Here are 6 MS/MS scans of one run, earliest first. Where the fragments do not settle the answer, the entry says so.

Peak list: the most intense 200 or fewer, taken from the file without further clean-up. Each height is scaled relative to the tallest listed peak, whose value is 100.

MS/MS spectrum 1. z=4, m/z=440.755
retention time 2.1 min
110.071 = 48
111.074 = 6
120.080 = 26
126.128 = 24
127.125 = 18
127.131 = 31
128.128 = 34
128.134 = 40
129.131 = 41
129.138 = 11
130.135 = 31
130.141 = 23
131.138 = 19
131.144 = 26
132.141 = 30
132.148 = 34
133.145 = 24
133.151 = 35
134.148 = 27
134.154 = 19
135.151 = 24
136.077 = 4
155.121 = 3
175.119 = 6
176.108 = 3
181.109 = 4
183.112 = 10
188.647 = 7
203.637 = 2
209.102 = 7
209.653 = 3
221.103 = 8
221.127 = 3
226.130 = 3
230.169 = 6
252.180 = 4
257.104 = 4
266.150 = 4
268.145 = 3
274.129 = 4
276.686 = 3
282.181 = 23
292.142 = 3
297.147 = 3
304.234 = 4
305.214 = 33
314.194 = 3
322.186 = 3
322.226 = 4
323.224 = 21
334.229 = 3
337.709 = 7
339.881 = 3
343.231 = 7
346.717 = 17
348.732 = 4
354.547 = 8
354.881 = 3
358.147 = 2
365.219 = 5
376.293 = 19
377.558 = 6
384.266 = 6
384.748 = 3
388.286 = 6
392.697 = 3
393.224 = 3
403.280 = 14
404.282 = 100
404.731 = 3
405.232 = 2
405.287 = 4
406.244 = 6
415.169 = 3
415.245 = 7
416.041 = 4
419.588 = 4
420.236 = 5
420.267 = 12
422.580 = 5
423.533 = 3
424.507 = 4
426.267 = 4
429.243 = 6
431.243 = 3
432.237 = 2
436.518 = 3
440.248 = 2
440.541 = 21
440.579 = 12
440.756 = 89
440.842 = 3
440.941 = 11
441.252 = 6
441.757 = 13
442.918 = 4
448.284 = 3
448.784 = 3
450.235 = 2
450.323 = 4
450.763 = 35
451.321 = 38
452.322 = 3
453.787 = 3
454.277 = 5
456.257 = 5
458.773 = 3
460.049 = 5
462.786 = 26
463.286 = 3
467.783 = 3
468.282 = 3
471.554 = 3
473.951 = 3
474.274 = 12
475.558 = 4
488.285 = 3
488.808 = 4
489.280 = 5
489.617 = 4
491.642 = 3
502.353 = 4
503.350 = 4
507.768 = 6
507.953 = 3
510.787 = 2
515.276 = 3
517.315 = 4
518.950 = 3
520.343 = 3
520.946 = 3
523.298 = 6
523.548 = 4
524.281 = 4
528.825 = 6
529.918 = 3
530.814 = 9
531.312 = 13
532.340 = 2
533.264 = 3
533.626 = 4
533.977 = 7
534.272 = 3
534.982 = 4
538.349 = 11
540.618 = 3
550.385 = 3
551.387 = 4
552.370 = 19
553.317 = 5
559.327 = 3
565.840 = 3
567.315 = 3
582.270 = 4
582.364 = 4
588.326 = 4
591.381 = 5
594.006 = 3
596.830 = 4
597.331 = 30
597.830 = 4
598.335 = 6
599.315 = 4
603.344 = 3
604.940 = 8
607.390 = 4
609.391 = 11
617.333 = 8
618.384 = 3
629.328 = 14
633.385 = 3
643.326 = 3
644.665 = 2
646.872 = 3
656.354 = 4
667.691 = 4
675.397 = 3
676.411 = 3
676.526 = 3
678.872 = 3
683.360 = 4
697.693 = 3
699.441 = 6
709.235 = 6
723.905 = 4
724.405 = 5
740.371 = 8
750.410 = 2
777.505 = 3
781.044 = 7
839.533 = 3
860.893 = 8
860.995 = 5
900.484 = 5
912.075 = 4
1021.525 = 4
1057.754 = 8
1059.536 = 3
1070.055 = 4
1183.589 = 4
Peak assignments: nothing assigned
Likeliest peptide: unidentified

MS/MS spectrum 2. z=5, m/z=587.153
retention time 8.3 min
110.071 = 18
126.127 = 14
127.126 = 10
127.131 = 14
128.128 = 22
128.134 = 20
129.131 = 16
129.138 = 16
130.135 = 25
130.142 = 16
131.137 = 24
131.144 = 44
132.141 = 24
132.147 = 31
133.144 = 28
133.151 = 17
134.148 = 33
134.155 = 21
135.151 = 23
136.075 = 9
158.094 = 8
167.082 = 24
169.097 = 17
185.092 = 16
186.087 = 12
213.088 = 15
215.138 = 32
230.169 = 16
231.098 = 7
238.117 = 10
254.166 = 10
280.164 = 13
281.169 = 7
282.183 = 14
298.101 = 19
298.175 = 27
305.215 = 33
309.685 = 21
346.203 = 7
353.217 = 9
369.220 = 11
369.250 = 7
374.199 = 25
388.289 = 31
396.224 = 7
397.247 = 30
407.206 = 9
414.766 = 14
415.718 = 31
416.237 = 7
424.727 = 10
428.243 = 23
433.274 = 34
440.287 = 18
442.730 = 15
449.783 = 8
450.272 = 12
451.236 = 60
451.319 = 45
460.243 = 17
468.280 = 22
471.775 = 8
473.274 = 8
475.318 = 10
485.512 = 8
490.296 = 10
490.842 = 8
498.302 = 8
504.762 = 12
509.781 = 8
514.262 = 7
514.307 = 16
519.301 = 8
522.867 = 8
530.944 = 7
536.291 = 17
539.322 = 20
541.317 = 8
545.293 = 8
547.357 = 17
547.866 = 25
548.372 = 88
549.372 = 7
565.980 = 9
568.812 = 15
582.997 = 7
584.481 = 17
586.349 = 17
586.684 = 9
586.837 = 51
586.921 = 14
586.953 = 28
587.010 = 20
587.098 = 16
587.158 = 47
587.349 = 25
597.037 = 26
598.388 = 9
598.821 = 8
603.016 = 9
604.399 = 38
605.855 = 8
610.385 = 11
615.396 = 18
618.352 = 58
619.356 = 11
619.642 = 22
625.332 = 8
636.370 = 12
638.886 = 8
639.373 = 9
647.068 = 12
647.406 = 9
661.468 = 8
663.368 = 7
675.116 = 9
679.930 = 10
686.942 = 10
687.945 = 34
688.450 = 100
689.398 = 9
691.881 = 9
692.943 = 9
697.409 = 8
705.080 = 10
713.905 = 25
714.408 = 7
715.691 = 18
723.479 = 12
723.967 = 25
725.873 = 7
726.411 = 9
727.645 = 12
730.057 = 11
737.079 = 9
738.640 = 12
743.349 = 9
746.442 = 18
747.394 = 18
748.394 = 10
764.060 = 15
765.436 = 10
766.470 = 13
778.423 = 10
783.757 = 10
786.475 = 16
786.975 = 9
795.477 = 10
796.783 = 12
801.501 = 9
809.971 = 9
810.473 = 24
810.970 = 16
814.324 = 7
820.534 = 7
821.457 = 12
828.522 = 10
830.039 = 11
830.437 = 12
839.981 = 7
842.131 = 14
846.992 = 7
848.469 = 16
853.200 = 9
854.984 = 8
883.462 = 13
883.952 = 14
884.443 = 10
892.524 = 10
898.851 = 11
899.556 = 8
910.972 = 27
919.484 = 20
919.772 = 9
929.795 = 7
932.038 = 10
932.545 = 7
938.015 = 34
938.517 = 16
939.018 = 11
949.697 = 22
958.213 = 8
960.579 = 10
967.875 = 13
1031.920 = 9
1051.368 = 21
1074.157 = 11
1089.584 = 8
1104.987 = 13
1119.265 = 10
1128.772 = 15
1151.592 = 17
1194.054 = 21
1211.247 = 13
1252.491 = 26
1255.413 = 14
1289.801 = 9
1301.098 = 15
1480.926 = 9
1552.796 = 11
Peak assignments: y1+ +K[TMTpro] at 451.319 | y2+ +P at 548.372 | y3++ +K[TMTpro] at 490.842 | y4++ +N at 547.866 | y5++ +L at 604.399 | y7++ +PA at 688.450 | y8++ +A at 723.967 | y10++ +LV at 830.039 | b1+ +[TMTpro]-Q at 433.274 | b2+ +G at 490.296 | b3+ +Q at 618.352 | b4+ +E at 747.394 | b6+ +TA at 919.484 | b8+ +VA at 1089.584 | y7-NH3++ at 679.930 | b2-NH3+ at 473.274 | b5-H2O+ at 830.437 | parent^5 at 587.158 | int(PSL-H2O) at 280.164 | int(PAL) at 282.183 | int(PSL) at 298.175 | int(APAL) at 353.217 | int(PALN) at 396.224 | int(PSLV) at 397.247 | int(PSLVA) at 468.280 | int(PALNK[TMTpro]) at 828.522 | whole tag at 305.215 | reporter at 126.127 | reporter at 127.126 | reporter at 127.131 | reporter at 128.128 | reporter at 128.134 | reporter at 129.131 | reporter at 129.138 | reporter at 130.135 | reporter at 130.142 | reporter at 131.137 | reporter at 131.144 | reporter at 132.141 | reporter at 132.147 | reporter at 133.144 | reporter at 133.151 | reporter at 134.148 | reporter at 134.155 | reporter at 135.151 | y2+ iso1 at 549.372 | b3+ iso1 at 619.356 | b4+ iso1 at 748.394
Likeliest peptide: [TMTpro]-QGQETAVAPSLVAPALNK[TMTpro]PK[TMTpro] (99%)
Chemical formula: C113[13C]21H226N28[15N]6O37
Monoisotopic mass: 2930.7375 Da
Intensity explained: 36%
Cleavages seen: 14 of 19
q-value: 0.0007
Residues the ladder does not order: T5-A6, V7-A8, P9-S10, L11-V12, P14-A15

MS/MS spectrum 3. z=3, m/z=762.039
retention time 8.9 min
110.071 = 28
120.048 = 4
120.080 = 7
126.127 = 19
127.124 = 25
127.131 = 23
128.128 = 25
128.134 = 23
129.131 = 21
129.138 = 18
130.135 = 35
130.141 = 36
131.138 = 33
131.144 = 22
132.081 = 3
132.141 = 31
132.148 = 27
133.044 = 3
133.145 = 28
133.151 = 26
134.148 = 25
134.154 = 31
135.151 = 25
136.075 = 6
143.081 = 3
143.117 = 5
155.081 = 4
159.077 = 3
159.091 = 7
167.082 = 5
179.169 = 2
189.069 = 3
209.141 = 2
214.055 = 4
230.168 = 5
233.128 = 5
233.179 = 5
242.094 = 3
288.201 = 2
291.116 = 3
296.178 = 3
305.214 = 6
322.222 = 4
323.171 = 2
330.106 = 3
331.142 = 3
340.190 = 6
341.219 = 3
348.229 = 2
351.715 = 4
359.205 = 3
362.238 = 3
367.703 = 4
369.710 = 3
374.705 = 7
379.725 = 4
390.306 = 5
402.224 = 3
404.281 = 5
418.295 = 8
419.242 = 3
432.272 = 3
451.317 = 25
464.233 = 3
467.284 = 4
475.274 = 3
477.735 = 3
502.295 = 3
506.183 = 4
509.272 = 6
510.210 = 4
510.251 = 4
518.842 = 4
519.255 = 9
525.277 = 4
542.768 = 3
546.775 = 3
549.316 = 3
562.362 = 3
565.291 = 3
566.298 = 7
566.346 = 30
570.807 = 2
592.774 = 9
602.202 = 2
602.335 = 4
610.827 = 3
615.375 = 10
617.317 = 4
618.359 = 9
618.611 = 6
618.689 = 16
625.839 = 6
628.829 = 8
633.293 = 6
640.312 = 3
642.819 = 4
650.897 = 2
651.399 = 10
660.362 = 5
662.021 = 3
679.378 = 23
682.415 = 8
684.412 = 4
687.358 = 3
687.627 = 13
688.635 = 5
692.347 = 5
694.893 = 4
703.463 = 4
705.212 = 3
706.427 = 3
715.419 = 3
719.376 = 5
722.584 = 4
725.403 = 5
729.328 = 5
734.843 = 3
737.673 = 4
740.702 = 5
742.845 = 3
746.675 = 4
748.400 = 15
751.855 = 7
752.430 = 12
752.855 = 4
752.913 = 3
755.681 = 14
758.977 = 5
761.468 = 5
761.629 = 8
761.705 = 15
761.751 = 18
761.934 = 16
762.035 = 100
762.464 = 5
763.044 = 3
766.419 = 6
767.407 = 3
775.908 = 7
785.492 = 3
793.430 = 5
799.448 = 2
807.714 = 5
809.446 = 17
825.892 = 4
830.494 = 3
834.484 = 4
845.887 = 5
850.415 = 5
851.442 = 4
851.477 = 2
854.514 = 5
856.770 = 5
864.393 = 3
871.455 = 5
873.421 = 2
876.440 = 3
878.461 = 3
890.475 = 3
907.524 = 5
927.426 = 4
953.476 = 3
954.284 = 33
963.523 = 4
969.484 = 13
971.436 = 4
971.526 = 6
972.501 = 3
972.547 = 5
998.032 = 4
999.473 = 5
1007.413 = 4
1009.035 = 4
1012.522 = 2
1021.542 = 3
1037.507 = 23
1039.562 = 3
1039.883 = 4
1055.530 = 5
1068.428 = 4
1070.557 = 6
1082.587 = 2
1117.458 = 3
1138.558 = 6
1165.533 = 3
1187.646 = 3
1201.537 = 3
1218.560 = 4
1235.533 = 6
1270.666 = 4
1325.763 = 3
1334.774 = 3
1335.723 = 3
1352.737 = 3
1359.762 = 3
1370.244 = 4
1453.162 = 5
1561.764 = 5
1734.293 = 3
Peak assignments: y1+ +K[TMTpro] at 451.317 | y2+ +D at 566.346 | y3+ +W at 752.430 | y4+ +G at 809.446 | y5+ +C[Carbamidomethyl] at 969.484 | y6+ +I at 1082.587 | b1+ +[TMTpro]-G at 362.238 | b2+ +M[Oxidation] at 509.272 | b3+ +G at 566.298 | b4+ +L at 679.378 | b5+ +S at 766.419 | b8+ +MGT at 1055.530 | y2-NH3+ at 549.316 | b3-CH4SO+ at 502.295 | b5-H2O+ at 748.400 | b7-CH4SO+ at 890.475 | b8-H2O+ at 1037.507 | b9-CH4SO+ at 1138.558 | int(IC[Carbamidomethyl]G) at 331.142 | imm C(cam) at 133.044 | imm W at 159.091 | whole tag at 305.214 | reporter at 126.127 | reporter at 127.124 | reporter at 127.131 | reporter at 128.128 | reporter at 128.134 | reporter at 129.131 | reporter at 129.138 | reporter at 130.135 | reporter at 130.141 | reporter at 131.138 | reporter at 131.144 | reporter at 132.141 | reporter at 132.148 | reporter at 133.145 | reporter at 133.151 | reporter at 134.148 | reporter at 134.154 | reporter at 135.151
Likeliest peptide: [TMTpro]-GM[Oxidation]GLSMGTM[Oxidation]IC[Carbamidomethyl]GWDK[TMTpro] (98%)
Chemical formula: C84[13C]14H160N20[15N]4O29S4
Monoisotopic mass: 2283.1017 Da
Intensity explained: 44%
Cleavages seen: 12 of 14
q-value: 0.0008
Residues the ladder does not order: M6-T8

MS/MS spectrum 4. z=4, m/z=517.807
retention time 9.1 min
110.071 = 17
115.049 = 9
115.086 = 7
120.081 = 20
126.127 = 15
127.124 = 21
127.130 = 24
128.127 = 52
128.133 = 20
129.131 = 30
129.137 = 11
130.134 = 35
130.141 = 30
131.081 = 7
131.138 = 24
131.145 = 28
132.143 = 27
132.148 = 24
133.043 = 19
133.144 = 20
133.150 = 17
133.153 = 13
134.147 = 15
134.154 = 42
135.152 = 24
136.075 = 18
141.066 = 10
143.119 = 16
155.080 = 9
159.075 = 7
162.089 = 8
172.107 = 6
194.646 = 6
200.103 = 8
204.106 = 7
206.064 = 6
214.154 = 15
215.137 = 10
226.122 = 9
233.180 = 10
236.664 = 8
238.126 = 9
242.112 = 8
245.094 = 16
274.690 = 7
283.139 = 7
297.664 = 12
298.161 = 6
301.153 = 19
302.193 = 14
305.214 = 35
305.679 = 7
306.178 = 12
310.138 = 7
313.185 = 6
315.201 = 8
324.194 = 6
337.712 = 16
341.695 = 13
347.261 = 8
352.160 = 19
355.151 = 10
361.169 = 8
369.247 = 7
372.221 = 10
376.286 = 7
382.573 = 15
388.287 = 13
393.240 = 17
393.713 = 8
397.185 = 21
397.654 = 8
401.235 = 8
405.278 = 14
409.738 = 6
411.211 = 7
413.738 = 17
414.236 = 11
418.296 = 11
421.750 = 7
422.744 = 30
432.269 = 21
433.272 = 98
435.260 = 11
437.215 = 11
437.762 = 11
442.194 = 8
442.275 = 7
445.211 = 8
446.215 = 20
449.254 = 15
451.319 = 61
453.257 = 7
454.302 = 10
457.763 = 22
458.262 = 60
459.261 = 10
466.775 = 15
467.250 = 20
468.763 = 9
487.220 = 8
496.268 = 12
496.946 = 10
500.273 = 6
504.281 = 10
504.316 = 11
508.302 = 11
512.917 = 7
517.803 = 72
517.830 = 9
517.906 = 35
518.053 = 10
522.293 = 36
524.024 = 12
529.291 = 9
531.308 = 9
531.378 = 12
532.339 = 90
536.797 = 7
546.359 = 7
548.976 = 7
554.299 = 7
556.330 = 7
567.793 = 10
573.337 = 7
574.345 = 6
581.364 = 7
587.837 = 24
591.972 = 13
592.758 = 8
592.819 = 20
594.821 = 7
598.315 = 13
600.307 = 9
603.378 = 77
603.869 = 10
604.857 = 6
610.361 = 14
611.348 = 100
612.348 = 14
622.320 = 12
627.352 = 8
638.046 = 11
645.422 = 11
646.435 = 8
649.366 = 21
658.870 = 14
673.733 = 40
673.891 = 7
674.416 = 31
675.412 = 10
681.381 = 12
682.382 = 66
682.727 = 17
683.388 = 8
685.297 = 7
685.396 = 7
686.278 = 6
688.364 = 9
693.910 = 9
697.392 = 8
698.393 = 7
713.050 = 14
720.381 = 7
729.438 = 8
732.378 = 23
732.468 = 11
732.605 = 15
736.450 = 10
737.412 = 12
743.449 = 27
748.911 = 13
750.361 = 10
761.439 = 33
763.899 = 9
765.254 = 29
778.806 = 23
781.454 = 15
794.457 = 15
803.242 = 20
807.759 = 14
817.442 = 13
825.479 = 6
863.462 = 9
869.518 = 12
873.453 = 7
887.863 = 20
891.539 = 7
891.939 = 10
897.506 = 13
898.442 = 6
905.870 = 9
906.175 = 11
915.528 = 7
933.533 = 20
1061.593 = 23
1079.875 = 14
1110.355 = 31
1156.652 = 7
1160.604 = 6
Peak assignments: y1+ +K[TMTpro] at 451.319 | y2+ +C[Carbamidomethyl] at 611.348 | y2++ at 306.178 | y3+ +A at 682.382 | y3++ at 341.695 | y4+ +V at 781.454 | y6++ +LL at 504.316 | y8++ +AQ at 603.869 | y13++++ at 409.738 | b1+ +[TMTpro]-Q at 433.272 | b2+ +V at 532.339 | b3+ +A at 603.378 | b4+ +A at 674.416 | b5+ +S at 761.439 | b7+ +TA at 933.533 | b8+ +Q at 1061.593 | y2-NH3++ at 297.664 | b7-H2O+ at 915.528 | b9-H2O+ at 1156.652 | a1+ at 405.278 | parent++++ at 517.803 | int(AQL) at 313.185 | int(TAQL) at 414.236 | int(QLLV) at 454.302 | imm C(cam) at 133.043 | whole tag at 305.214 | reporter at 126.127 | reporter at 127.124 | reporter at 127.130 | reporter at 128.127 | reporter at 128.133 | reporter at 129.131 | reporter at 129.137 | reporter at 130.134 | reporter at 130.141 | reporter at 131.138 | reporter at 131.145 | reporter at 132.143 | reporter at 132.148 | reporter at 133.144 | reporter at 133.150 | reporter at 133.153 | reporter at 134.147 | reporter at 134.154 | reporter at 135.152 | parent++++ iso1 at 518.053 | y2+ iso1 at 612.348 | y3+ iso1 at 683.388
Likeliest peptide: [TMTpro]-QVAASTAQLLVAC[Carbamidomethyl]K[TMTpro] (99%)
Chemical formula: C78[13C]14H160N20[15N]4O26S
Monoisotopic mass: 2067.2007 Da
Intensity explained: 42%
Cleavages seen: 12 of 13
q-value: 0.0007
Residues the ladder does not order: none

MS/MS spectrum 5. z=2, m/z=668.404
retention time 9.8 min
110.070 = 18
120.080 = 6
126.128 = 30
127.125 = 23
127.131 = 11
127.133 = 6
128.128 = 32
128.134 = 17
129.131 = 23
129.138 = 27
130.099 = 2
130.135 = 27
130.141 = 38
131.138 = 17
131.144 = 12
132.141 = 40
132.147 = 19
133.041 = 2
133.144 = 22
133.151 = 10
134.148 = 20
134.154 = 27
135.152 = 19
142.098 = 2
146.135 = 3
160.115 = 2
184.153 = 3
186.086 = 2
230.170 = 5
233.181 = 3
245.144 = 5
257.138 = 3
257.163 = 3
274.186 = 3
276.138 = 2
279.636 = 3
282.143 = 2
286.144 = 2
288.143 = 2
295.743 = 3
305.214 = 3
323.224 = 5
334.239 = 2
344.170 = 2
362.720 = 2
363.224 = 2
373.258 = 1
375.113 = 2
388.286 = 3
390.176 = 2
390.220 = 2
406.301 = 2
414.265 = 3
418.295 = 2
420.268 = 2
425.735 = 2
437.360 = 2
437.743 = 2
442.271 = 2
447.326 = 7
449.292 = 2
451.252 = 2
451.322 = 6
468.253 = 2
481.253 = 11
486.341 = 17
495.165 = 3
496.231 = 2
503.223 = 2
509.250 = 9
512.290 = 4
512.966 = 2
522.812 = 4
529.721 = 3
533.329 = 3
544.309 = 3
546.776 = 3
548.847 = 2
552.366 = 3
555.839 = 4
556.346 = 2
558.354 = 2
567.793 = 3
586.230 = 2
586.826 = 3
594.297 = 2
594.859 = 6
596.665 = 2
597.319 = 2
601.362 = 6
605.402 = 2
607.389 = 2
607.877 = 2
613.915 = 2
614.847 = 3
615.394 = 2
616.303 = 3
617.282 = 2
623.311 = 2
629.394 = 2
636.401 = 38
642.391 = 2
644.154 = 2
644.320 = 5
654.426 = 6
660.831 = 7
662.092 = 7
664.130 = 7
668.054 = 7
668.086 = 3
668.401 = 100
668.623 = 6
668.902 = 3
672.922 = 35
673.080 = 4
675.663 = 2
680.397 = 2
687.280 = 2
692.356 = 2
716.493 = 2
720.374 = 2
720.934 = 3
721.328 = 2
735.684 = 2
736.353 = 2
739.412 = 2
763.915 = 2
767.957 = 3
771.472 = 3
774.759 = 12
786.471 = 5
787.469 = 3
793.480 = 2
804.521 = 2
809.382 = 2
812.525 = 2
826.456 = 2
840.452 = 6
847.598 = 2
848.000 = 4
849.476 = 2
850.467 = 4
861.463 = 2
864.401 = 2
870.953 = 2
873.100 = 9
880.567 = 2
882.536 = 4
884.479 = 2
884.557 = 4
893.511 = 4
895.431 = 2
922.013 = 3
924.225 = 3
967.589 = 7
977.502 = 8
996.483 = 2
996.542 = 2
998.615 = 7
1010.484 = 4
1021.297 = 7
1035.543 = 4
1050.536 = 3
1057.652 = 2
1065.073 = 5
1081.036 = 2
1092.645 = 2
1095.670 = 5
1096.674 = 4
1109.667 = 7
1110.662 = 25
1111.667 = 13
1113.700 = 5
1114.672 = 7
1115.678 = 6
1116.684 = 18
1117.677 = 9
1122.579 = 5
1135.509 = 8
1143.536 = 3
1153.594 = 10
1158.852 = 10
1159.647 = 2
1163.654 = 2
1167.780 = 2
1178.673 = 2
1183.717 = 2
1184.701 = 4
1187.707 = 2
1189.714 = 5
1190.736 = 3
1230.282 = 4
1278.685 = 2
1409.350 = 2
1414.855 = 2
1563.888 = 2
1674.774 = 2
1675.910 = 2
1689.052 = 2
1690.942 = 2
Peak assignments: y2+ +VR at 274.186 | y3+ +V at 373.258 | y4+ +L at 486.341 | y5+ +D at 601.362 | y7+ +GL at 771.472 | y8+ +L at 884.557 | b5+ at 850.467 | y2-NH3+ at 257.163 | b3-CH4SO+ at 558.354 | b5-CH4SO+ at 786.471 | b7-CH4SO+ at 998.615 | parent-CH4SO++ at 636.401 | parent++ at 668.401 | whole tag at 305.214 | reporter at 126.128 | reporter at 127.125 | reporter at 127.131 | reporter at 127.133 | reporter at 128.128 | reporter at 128.134 | reporter at 129.131 | reporter at 129.138 | reporter at 130.135 | reporter at 130.141 | reporter at 131.138 | reporter at 131.144 | reporter at 132.141 | reporter at 132.147 | reporter at 133.144 | reporter at 133.151 | reporter at 134.148 | reporter at 134.154 | reporter at 135.152 | parent++ iso1 at 668.902 | b5-CH4SO+ iso1 at 787.469
Likeliest peptide: [TMTpro]-M[Oxidation]LGLDLVVR (90%)
Chemical formula: C53[13C]7H107N13[15N]2O16S
Monoisotopic mass: 1334.7916 Da
Intensity explained: 50%
Cleavages seen: 6 of 8
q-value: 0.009
Residues the ladder does not order: G3-L4, V8-R9

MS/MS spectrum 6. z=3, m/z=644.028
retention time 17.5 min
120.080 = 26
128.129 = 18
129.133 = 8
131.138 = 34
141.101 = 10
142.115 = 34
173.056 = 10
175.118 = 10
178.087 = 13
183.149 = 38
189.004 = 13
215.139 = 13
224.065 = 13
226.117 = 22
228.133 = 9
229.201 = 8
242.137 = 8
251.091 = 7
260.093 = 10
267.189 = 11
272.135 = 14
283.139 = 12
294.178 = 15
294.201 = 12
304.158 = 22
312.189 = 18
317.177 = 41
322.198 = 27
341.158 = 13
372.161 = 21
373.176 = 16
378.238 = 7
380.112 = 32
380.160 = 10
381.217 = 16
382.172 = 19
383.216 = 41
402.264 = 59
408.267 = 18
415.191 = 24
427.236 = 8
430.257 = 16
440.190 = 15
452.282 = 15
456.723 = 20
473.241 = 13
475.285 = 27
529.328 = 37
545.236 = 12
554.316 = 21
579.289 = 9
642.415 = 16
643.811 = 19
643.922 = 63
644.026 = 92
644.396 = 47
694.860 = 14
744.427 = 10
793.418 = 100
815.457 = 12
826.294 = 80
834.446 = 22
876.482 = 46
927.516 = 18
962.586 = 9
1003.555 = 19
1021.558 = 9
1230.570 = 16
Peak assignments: nothing assigned
Likeliest peptide: unknown

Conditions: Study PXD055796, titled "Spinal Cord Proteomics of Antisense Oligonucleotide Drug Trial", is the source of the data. The sample is from Homo sapiens. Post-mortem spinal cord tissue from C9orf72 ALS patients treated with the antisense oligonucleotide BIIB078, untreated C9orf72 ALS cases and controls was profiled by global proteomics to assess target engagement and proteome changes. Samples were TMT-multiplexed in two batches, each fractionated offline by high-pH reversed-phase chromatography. Sample conditions: run type: fraction series; material: spinal cord tissue; extract: high-pH reversed-phase peptide fraction; fraction: 24. Digestion was done with trypsin. The spectra come from Orbitrap Astral, and fragmentation was by HCD.